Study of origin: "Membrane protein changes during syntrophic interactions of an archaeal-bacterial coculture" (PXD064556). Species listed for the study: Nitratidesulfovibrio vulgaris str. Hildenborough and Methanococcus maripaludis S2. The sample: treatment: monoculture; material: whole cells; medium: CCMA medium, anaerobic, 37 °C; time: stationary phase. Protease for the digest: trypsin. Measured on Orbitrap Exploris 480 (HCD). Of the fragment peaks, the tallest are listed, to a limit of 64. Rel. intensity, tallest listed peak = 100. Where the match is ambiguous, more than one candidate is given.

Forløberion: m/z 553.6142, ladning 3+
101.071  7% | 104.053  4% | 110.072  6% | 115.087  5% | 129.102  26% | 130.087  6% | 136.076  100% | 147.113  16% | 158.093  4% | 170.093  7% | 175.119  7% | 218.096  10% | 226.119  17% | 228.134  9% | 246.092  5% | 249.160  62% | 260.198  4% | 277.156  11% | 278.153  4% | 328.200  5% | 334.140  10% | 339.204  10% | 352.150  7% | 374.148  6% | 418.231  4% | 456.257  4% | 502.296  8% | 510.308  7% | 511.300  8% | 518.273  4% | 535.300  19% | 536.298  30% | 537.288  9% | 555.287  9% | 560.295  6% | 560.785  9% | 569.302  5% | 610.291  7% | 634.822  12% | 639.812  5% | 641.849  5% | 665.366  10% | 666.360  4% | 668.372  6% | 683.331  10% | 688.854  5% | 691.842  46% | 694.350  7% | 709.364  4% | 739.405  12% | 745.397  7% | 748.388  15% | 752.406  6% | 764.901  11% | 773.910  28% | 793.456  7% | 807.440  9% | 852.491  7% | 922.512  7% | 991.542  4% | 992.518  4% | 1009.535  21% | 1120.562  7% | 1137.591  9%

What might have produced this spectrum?
YINMQSEKYQNLK
ID confidence: 99%

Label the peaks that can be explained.
- imm(Q), 101.071
- imm(M), 104.053
- y1-H2O, 129.102
- y1-NH3, 130.087
- imm(Y), 136.076
- y1, 147.113
- int(NM-CO), 218.096
- int(IN), 228.134
- int(NM), 246.092
- a2, 249.160
- y2, 260.198
- b2, 277.156
- int(NMQ), 374.148
- y4, 502.296
- y9-H2O 2+, 560.295
- y9-NH3 2+, 560.785
- y9 2+, 569.302
- y10 2+, 634.822
- y5, 665.366
- y11-NH3 2+, 683.331
- y11 2+, 691.842
- y12 2+, 748.388
- y6, 793.456
- y7, 922.512
- y8-NH3, 992.518
- y8, 1009.535
- y9-NH3, 1120.562
- y9, 1137.591

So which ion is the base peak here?
m/z 136.076 is labelled imm(Y), which refers to the immonium ion of tyrosine.

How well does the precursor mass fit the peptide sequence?
Error in ppm: +4.4 (calculated m/z 553.6117).

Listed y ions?
y1, y2, y4, y5, y6, y7, y8, y9, y10, y11 and y12.

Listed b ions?
b2.